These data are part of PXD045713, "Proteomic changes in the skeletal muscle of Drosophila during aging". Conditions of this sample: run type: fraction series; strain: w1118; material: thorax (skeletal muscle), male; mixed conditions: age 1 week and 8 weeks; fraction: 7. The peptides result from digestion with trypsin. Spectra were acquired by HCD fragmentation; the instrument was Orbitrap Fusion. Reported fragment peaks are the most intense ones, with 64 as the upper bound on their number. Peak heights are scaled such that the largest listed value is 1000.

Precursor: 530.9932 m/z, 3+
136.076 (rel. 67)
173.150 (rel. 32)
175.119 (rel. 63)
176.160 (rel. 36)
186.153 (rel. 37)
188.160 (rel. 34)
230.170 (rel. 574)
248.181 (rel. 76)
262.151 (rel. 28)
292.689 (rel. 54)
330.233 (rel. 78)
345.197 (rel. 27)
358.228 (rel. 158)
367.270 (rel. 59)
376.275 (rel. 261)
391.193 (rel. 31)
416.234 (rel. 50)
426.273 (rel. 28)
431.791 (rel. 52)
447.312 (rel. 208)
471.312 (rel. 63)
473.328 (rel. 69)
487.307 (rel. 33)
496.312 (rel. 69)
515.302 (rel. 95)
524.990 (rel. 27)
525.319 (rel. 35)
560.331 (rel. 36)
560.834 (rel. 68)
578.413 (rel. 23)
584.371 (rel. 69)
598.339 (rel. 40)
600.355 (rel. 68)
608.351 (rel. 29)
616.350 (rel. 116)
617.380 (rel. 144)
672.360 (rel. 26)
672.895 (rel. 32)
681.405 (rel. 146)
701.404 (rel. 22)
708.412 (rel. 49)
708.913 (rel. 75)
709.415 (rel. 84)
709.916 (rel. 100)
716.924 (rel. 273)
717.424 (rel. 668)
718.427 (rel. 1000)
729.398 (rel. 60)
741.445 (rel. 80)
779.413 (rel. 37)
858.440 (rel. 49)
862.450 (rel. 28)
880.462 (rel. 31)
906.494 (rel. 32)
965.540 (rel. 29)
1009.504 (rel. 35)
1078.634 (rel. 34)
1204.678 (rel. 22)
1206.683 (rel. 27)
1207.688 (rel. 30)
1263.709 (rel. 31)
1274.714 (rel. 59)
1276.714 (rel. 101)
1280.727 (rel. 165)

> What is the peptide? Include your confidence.
(tmt)-QLEEK(tmt)EK(tmt) (confident, 98%)

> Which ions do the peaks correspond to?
[(376.275, "y1"), (431.791, "y3^2"), (496.312, "y4^2"), (560.834, "y5^2"), (617.380, "y6^2"), (358.228, "b1"), (471.312, "b2"), (600.355, "b3"), (729.398, "b4"), (608.351, "b6^2"), (487.307, "y2-H2O"), (330.233, "a1"), (701.404, "a4"), (524.990, "precursor-H2O^3"), (525.319, "precursor-NH3^3"), (230.170, "whole tag")]
Looks chimeric with: (tmt)-DAVTYTEHAK(tmt)/3 at m/z 531.63, with b2 416.234, y2 447.312, b3 515.302, y3 584.371, b4 616.350, b5 779.413, b6 880.462, b7 1009.504